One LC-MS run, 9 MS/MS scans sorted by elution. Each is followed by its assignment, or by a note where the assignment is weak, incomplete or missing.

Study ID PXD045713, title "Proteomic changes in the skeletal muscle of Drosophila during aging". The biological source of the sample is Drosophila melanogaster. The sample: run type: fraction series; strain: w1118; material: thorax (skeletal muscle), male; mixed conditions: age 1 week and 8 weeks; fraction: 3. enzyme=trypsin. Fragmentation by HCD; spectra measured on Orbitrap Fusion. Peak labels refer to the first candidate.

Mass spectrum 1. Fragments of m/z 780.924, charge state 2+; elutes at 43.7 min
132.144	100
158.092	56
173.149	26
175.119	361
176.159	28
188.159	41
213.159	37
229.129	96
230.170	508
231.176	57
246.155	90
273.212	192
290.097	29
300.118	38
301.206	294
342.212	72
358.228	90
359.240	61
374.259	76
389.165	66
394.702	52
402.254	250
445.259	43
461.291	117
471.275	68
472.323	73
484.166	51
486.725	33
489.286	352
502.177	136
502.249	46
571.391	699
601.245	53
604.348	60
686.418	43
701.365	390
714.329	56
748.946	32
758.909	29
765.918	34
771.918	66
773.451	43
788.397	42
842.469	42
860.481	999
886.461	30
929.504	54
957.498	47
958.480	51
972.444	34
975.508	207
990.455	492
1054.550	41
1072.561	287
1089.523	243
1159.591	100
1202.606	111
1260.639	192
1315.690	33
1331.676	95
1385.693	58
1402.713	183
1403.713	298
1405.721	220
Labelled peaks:
175.12 → y1
246.16 → y2
359.24 → y3
472.32 → y4
571.39 → y5
686.42 → y6
773.45 → y7
860.48 → y8
975.51 → y9
1072.56 → y10
1159.59 → y11
1260.64 → y12
301.21 → b1
402.25 → b2
489.29 → b3
701.37 → b5
788.40 → b6
990.46 → b8
1089.52 → b9
1202.61 → b10
1315.69 → b11
158.09 → y1-17
229.13 → y2-17
342.21 → y3-17
842.47 → y8-18
957.50 → y9-18
958.48 → y9-17
1054.55 → y10-18
471.28 → b3-18
972.44 → b8-18
273.21 → a1
374.26 → a2
461.29 → a3
771.92 → parent-18^2+
213.16 → internal VI
290.10 → internal DSS
300.12 → internal SPD
389.17 → internal SSDV
502.18 → internal PDSSD
601.25 → internal PDSSDV
230.17 → intact tag
Match: (+229.16)-ATSPDSSDVIIAR [99%]
Measured neutral mass: 1559.833 Da

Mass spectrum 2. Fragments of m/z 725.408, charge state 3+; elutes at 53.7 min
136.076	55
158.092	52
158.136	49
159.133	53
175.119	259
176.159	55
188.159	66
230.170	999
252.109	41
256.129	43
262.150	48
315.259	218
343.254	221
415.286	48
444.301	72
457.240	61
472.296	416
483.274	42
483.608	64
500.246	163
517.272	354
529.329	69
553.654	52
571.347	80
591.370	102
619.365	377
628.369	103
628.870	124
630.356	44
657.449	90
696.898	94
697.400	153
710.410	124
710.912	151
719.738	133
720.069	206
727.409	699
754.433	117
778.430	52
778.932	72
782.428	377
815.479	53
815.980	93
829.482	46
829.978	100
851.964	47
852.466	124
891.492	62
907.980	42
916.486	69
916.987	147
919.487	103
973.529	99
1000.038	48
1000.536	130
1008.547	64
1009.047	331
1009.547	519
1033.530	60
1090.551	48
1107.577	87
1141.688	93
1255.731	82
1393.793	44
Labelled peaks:
175.12 → y1
262.15 → y2
517.27 → y5
630.36 → y6
727.41 → y7
1141.69 → y9
571.35 → y9^2+
1255.73 → y10
628.37 → y10^2+
696.90 → y11^2+
778.43 → y12^2+
851.96 → y13^2+
916.49 → y14^2+
343.25 → b1
472.30 → b2
619.37 → b3
782.43 → b4
919.49 → b5
1033.53 → b6
1090.55 → b7
829.48 → b10^2+
158.09 → y1-17
500.25 → y5-17
907.98 → y14-17^2+
315.26 → a1
444.30 → a2
591.37 → a3
754.43 → a4
891.49 → a5
719.74 → parent-17^3+
252.11 → internal HN
256.13 → internal PSA
415.29 → internal GK(+229.16)
529.33 → internal NGK(+229.16)
136.08 → imm. Y
230.17 → intact tag
628.87 → y10^2+ isotope
697.40 → y11^2+ isotope
720.07 → parent-17^3+ isotope
778.93 → y12^2+ isotope
916.99 → y14^2+ isotope
Match: (+229.16)-IEFYHNGK(+229.16)PLPSASR [99%]
Measured neutral mass: 2173.202 Da

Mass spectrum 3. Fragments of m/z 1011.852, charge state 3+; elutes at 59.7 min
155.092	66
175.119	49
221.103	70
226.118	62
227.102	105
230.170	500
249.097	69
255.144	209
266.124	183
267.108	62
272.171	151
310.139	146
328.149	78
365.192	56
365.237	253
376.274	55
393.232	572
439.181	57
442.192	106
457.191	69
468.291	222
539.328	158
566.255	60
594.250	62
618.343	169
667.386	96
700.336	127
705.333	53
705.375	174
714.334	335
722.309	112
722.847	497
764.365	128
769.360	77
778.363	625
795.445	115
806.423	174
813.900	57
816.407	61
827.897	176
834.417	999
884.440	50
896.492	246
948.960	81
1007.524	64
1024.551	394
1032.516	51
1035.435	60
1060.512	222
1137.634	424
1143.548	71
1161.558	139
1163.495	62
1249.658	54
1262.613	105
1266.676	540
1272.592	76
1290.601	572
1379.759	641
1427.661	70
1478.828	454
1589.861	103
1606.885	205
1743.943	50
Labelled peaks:
175.12 → y1
272.17 → y2
468.29 → y4
539.33 → y5
667.39 → y6
795.45 → y7
896.49 → y8
1024.55 → y9
1137.63 → y10
1266.68 → y11
1379.76 → y12
1478.83 → y13
1606.89 → y14
1743.94 → y15
393.23 → b1
618.34 → b3
705.38 → b4
834.42 → b5
1060.51 → b7
1161.56 → b8
1290.60 → b9
1427.66 → b10
714.33 → b10^2+
778.36 → b11^2+
827.90 → b12^2+
884.44 → b13^2+
948.96 → b14^2+
255.14 → y2-17
1007.52 → y9-17
1249.66 → y11-17
1589.86 → y14-17
816.41 → b5-18
1143.55 → b8-18
1272.59 → b9-18
705.33 → b10-18^2+
769.36 → b11-18^2+
365.24 → a1
806.42 → a5
1032.52 → a7
1262.61 → a9
226.12 → internal PQ
227.10 → internal EP
249.10 → internal EH-18
266.12 → internal HQ
267.11 → internal EH
310.14 → internal PET-18
328.15 → internal PET
365.19 → internal HQV
442.19 → internal PQSE
457.19 → internal EPET
594.25 → internal PETEH
722.31 → internal PETEHQ
230.17 → intact tag
Match: (+229.16)-YPQSEPETEHQVIEIQTQQAPVPR [99%]
Measured neutral mass: 3032.534 Da

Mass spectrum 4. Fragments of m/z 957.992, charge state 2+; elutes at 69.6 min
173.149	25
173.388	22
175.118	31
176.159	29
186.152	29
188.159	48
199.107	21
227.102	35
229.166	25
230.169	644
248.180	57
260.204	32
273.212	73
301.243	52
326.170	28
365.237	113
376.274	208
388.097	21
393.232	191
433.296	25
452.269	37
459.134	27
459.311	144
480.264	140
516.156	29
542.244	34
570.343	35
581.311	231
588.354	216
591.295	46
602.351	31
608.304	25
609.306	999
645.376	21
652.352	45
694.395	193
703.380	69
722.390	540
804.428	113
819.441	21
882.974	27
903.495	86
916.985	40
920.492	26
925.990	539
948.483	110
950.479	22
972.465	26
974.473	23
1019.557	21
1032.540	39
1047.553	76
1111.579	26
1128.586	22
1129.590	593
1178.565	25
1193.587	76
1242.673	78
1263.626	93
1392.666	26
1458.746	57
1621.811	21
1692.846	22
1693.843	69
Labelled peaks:
376.27 → y1
652.35 → y3
1193.59 → y8
393.23 → b1
480.26 → b2
609.31 → b3
722.39 → b4
819.44 → b5
948.48 → b6
1047.55 → b7
1263.63 → b9
1392.67 → b10
459.31 → y2-64
588.35 → y3-64
703.38 → y4-64
804.43 → y5-64
903.50 → y6-64
1032.54 → y7-64
1129.59 → y8-64
1242.67 → y9-64
1458.75 → y11-64
591.30 → b3-18
365.24 → a1
452.27 → a2
581.31 → a3
694.40 → a4
920.49 → a6
1019.56 → a7
925.99 → parent-64^2+
199.11 → internal PE-28
227.10 → internal PE
326.17 → internal PEV
542.24 → internal PEVTD
230.17 → intact tag
Match: (+229.16)-YSEIPEVTDEM(+15.99)K(+229.16) [99%]
Measured neutral mass: 1913.969 Da

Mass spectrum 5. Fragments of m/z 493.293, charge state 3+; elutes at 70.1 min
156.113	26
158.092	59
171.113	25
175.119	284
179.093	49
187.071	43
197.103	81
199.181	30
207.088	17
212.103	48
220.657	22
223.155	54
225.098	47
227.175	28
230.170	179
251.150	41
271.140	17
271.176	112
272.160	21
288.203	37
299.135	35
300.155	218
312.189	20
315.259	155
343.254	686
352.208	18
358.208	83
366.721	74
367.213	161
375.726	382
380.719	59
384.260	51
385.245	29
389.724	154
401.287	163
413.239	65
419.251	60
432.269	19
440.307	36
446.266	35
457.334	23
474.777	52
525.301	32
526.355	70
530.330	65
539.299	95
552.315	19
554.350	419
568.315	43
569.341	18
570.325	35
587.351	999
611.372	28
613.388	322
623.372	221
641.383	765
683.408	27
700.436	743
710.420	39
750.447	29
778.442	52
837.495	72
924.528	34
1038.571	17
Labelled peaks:
175.12 → y1
288.20 → y2
401.29 → y3
530.33 → y4
587.35 → y5
700.44 → y6
837.50 → y7
419.25 → y7^2+
924.53 → y8
1038.57 → y9
568.32 → y10^2+
343.25 → b1
440.31 → b2
554.35 → b3
641.38 → b4
778.44 → b5
389.72 → b5^2+
446.27 → b6^2+
474.78 → b7^2+
539.30 → b8^2+
158.09 → y1-17
271.18 → y2-17
384.26 → y3-17
569.34 → y5-18
570.33 → y5-17
683.41 → y6-17
623.37 → b4-18
380.72 → b5-18^2+
315.26 → a1
526.36 → a3
613.39 → a4
750.45 → a5
171.11 → internal LG
187.07 → internal GE
197.10 → internal SH-28
199.18 → internal LL-28
207.09 → internal SH-18
212.10 → internal PN
223.16 → internal HL-28
225.10 → internal SH
227.18 → internal LL
251.15 → internal HL
299.14 → internal PNS
300.16 → internal LGE
413.24 → internal LGEL
230.17 → intact tag
Match: (+229.16)-LPNSHLGELLR [99%]
Measured neutral mass: 1476.857 Da

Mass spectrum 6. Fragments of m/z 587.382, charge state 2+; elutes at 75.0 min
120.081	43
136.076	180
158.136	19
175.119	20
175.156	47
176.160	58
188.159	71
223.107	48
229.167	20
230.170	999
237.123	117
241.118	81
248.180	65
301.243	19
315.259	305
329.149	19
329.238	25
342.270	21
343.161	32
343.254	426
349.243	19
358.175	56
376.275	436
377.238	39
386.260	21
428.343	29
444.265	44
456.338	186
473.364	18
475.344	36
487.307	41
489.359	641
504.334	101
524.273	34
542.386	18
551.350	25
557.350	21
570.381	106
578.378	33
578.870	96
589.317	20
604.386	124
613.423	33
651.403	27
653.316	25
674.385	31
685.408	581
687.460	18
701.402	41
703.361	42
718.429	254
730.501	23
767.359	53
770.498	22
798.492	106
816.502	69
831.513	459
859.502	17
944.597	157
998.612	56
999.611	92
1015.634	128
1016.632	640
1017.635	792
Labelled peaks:
376.28 → y1
504.33 → y3
730.50 → y5
329.24 → b1
444.27 → b2
557.35 → b3
798.49 → b6
487.31 → y3-17
301.24 → a1
770.50 → a6
578.38 → parent-18^2+
578.87 → parent-17^2+
230.17 → intact tag
Match: (+229.16)-VDLLGAK(+229.16) [60%]; else none of these [40%]
Measured neutral mass: 1172.749 Da

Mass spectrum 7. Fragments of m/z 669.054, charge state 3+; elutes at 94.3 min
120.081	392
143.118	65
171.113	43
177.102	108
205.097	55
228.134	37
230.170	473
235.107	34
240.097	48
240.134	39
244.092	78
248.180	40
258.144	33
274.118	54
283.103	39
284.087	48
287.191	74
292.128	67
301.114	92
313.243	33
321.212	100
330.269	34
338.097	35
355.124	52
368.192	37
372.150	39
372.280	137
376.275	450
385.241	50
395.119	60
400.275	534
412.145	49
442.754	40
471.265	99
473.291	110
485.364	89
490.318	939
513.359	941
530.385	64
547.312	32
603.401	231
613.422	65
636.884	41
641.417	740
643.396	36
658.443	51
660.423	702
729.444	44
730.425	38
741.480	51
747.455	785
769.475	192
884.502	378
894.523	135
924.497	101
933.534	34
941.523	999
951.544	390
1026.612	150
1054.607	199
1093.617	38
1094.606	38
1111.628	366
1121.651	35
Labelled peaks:
376.28 → y1
490.32 → y2
603.40 → y3
660.42 → y4
747.46 → y5
894.52 → y6
951.54 → y7
1121.65 → y9
287.19 → b1
400.28 → b2
513.36 → b3
641.42 → b4
769.48 → b5
884.50 → b6
941.52 → b7
1054.61 → b8
1111.63 → b9
473.29 → y2-17
643.40 → y4-17
729.44 → y5-18
730.43 → y5-17
933.53 → y7-18
924.50 → b7-17
1093.62 → b9-18
1094.61 → b9-17
372.28 → a2
485.36 → a3
613.42 → a4
741.48 → a5
1026.61 → a8
143.12 → internal GL-28
171.11 → internal GL
177.10 → internal GF-28
205.10 → internal GF
228.13 → internal LN
235.11 → internal FS
240.13 → internal SGL-18
244.09 → internal QD
258.14 → internal SGL
274.12 → internal GFS-18
292.13 → internal GFS
301.11 → internal QDG
372.15 → internal QQD
120.08 → imm. F
230.17 → intact tag
Match: (+229.16)-GIIQQDGLGFSGLNK(+229.16) [99%]
Measured neutral mass: 2004.140 Da

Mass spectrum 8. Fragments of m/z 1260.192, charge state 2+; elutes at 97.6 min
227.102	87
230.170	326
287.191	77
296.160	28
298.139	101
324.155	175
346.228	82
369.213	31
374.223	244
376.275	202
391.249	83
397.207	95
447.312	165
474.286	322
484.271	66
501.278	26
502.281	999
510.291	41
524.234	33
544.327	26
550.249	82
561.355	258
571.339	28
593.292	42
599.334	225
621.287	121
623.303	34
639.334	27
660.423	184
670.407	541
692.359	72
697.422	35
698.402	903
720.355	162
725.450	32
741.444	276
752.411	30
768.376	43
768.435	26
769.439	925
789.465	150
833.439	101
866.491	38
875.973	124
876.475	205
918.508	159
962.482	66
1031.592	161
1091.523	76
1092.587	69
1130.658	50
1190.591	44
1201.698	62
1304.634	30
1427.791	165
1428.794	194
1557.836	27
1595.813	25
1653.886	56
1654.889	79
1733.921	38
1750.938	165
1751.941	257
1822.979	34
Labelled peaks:
376.28 → y1
447.31 → y2
561.36 → y3
660.42 → y4
789.47 → y5
918.51 → y6
1031.59 → y7
1130.66 → y8
1201.70 → y9
1427.79 → y11
1653.89 → y13
1750.94 → y14
875.97 → y14^2+
287.19 → b1
374.22 → b2
502.28 → b3
599.33 → b4
698.40 → b5
769.44 → b6
866.49 → b7
1092.59 → b9
544.33 → y3-17
1733.92 → y14-17
484.27 → b3-18
752.41 → b6-17
346.23 → a2
474.29 → a3
571.34 → a4
670.41 → a5
741.44 → a6
227.10 → internal PE
298.14 → internal PEA
324.16 → internal PPE
397.21 → internal PEAV
510.29 → internal PEAVI
524.23 → internal PEPEA
550.25 → internal PPEPE
621.29 → internal PPEPEA
623.30 → internal PEPEAV
639.33 → internal PEAVIE
230.17 → intact tag
876.48 → y14^2+ isotope
1428.79 → y11 isotope
1654.89 → y13 isotope
1751.94 → y14 isotope
Match: (+229.16)-GSQPVAPPEPEAVIEEVNAK(+229.16) [99%]
Measured neutral mass: 2518.369 Da

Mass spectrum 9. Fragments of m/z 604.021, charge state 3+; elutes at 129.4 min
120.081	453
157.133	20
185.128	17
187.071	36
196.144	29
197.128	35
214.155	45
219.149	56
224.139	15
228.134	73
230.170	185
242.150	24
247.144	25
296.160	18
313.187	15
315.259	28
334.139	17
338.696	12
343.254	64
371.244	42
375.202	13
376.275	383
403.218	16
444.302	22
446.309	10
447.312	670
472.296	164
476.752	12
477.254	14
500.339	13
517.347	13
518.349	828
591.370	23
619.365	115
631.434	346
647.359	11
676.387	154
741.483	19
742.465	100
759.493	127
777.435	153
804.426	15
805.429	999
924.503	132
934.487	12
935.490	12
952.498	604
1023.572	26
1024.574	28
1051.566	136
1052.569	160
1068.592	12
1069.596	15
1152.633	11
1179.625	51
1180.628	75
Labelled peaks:
376.28 → y1
447.31 → y2
518.35 → y3
631.43 → y4
759.49 → y5
343.25 → b1
472.30 → b2
619.37 → b3
676.39 → b4
805.43 → b5
952.50 → b6
1051.57 → b7
1179.63 → b8
500.34 → y3-18
742.47 → y5-17
934.49 → b6-18
315.26 → a1
444.30 → a2
591.37 → a3
777.44 → a5
924.50 → a6
1023.57 → a7
157.13 → internal LA-28
185.13 → internal LA
187.07 → internal GE
214.16 → internal QL-28
219.15 → internal FV-28
228.13 → internal VQ
242.15 → internal QL
247.14 → internal FV
313.19 → internal QLA
334.14 → internal EFG
375.20 → internal FVQ
120.08 → imm. F
230.17 → intact tag
935.49 → b6-18 isotope
1024.57 → a7 isotope
1052.57 → b7 isotope
Match: (+229.16)-LEFGEFVQLAAK(+229.16) [99%]
Measured neutral mass: 1809.041 Da